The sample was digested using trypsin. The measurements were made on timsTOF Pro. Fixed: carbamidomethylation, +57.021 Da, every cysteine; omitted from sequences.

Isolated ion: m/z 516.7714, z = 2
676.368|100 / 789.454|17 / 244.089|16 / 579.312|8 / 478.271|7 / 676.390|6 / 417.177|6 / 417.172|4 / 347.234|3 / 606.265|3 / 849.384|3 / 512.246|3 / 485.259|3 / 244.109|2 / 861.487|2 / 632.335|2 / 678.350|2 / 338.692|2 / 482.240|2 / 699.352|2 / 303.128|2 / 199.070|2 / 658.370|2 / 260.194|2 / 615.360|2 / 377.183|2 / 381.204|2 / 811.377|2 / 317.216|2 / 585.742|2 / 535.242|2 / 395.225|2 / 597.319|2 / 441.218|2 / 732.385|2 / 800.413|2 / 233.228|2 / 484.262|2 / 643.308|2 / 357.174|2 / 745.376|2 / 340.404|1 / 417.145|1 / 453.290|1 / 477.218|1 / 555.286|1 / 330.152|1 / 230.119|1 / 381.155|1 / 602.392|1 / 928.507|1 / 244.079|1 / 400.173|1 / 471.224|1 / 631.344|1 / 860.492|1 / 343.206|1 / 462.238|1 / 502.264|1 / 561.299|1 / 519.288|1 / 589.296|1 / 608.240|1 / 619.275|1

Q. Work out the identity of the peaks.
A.
ion	m/z
y6	676.368
y7	789.454
b3	244.089
y5	579.312
y4	478.271
PTMS internal	417.177
y3	347.234
y6^2+	338.692
y6-18	658.370
y2	260.194
y7^2+	395.225
b4	357.174
b6	555.286
y8	860.492
y5-18	561.299

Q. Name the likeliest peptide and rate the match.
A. DGALPTMSLK (confidence 99%)

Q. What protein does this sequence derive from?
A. Putative aldolase class 2 protein CC_1201 (CC_1201, Q9A8Z4), residues 3 to 12.

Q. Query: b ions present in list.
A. b3, b4 and b6.

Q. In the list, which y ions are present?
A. y2, y3, y4, y5, y6, y7 and y8.